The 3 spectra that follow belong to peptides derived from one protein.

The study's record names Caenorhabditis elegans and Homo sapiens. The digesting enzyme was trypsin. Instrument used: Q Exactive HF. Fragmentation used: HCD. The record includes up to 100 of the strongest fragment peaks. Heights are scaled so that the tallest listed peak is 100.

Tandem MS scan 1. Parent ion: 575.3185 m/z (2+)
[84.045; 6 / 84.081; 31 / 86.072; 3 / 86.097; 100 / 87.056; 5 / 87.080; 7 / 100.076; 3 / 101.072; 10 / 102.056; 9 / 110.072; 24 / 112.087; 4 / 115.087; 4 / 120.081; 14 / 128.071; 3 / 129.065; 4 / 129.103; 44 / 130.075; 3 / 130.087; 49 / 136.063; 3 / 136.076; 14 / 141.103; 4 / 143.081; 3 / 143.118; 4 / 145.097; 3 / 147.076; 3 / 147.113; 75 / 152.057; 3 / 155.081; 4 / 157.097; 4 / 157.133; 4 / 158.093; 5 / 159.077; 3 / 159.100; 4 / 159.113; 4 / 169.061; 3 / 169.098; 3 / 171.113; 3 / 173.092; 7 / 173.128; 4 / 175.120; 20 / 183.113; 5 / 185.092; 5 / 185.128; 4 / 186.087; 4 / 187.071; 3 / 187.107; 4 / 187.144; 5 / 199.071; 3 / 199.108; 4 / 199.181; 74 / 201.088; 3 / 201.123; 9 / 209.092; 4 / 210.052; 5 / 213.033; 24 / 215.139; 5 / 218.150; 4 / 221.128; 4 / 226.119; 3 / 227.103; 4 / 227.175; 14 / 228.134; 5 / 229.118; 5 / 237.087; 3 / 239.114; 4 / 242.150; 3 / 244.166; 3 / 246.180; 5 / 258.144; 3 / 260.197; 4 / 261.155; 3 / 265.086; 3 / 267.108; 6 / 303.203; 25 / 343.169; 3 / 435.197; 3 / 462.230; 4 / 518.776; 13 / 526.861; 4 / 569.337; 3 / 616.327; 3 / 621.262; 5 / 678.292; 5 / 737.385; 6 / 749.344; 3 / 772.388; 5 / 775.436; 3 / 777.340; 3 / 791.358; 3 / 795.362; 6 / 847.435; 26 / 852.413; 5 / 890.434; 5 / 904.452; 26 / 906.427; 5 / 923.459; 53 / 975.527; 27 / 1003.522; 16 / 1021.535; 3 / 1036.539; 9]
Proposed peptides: {"LIADRYDGVK": "near certain"}
Peak labels:
- 147.113: y1+
- 246.180: y2+
- 303.203: y3+
- 737.385: y6+
- 852.413: y7+
- 923.459: y8+
- 462.230: y8++
- 1036.539: y9+
- 518.776: y9++
- 227.175: b2+
- 569.337: b5+
- 847.435: b7+
- 904.452: b8+
- 1003.522: b9+
- 129.103: y1-H2O+
- 130.087: y1-NH3+
- 906.427: y8-NH3+
- 199.181: a2+
- 975.527: a9+
- 157.097: GV internal
- 157.133: IA-CO internal
- 159.077: AD-CO internal
- 185.128: IA internal
- 187.071: AD internal
- 435.197: DRY internal
- 84.081: imm K-NH3
- 86.097: imm L/I
- 112.087: imm R-NH3
- 136.076: imm Y

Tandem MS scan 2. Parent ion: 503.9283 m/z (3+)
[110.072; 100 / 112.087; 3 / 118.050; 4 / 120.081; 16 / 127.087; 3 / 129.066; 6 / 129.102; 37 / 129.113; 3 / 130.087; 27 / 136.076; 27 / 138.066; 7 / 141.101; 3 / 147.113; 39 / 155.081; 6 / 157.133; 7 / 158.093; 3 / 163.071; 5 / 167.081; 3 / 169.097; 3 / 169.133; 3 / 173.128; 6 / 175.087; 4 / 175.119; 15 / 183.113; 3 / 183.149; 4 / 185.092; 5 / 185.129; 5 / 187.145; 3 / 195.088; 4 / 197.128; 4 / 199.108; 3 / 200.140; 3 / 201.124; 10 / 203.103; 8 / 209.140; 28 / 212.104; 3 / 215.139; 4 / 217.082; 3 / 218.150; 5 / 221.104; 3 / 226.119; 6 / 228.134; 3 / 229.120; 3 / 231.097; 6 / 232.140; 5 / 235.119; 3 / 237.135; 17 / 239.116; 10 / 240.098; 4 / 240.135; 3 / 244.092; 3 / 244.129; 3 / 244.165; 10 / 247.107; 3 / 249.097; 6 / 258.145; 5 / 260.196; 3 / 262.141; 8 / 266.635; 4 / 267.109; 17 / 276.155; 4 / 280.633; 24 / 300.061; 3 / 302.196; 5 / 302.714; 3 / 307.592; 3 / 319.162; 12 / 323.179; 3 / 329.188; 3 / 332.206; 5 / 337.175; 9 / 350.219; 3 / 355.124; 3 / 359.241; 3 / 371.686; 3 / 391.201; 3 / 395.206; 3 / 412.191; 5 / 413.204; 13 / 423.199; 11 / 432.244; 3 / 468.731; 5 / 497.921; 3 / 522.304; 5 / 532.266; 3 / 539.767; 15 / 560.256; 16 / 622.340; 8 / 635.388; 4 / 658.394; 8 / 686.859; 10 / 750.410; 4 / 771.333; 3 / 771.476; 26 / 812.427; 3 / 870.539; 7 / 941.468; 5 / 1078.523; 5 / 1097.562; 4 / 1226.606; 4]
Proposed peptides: {"HEGVERDLAALGDK": "near certain"}
Peak labels:
- 147.113: y1+
- 262.141: y2+
- 319.162: y3+
- 432.244: y4+
- 622.340: y12++
- 686.859: y13++
- 267.109: b2+
- 423.199: b4+
- 212.104: b4++
- 412.191: b7++
- 468.731: b8++
- 1078.523: b10+
- 539.767: b10++
- 129.102: y1-H2O+
- 130.087: y1-NH3+
- 244.129: y2-H2O+
- 249.097: b2-H2O+
- 239.116: a2+
- 395.206: a4+
- 497.921: p-H2O+++
- 110.072: imm H
- 112.087: imm R-NH3
- 129.113: imm R
Another precursor seems to contribute: HVILLAEGR, 2+, precursor 504.30. Ions: y1+ 175.119, y2+ 232.140, b2+ 237.135, b3+ 350.219, y6+ 658.394, y7+ 771.476, y8+ 870.539

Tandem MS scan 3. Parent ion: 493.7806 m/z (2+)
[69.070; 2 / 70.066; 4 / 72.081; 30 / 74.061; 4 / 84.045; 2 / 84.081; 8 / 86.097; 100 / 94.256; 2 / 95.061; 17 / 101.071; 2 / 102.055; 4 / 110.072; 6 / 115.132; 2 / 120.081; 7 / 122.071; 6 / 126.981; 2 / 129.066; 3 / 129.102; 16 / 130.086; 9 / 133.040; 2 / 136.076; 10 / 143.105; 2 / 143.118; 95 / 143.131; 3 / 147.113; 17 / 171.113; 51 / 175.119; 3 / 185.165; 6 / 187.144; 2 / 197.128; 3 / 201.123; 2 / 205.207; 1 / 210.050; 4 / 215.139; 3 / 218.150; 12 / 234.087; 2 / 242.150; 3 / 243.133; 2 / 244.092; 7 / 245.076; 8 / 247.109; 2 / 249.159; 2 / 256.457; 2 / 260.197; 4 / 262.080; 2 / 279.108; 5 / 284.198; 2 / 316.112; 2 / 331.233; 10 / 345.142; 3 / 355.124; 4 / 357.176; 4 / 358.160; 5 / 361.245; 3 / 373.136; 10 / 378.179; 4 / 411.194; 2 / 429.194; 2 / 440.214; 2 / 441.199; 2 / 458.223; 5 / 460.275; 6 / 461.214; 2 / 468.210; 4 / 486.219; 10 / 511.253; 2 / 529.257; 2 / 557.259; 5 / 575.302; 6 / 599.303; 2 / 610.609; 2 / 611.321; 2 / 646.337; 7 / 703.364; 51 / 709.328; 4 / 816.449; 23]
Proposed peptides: {"AVIGADELAK": "near certain"}
Peak labels:
- 147.113: y1+
- 218.150: y2+
- 331.233: y3+
- 460.275: y4+
- 575.302: y5+
- 646.337: y6+
- 703.364: y7+
- 816.449: y8+
- 171.113: b2+
- 284.198: b3+
- 129.102: y1-H2O+
- 130.086: y1-NH3+
- 201.123: y2-NH3+
- 143.118: a2+
- 101.071: GA-CO internal
- 129.066: GA internal
- 215.139: EL-CO internal
- 242.150: IGA internal
- 243.133: EL internal
- 244.092: GAD internal
- 245.076: DE internal
- 316.112: ADE internal
- 357.176: IGAD internal
- 358.160: DEL internal
- 373.136: GADE internal
- 72.081: imm V
- 84.045: imm E-H2O
- 84.081: imm K-NH3
- 86.097: imm L/I
- 102.055: imm E

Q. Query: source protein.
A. Spectrin alpha chain (spc-1, Q21408, Caenorhabditis elegans).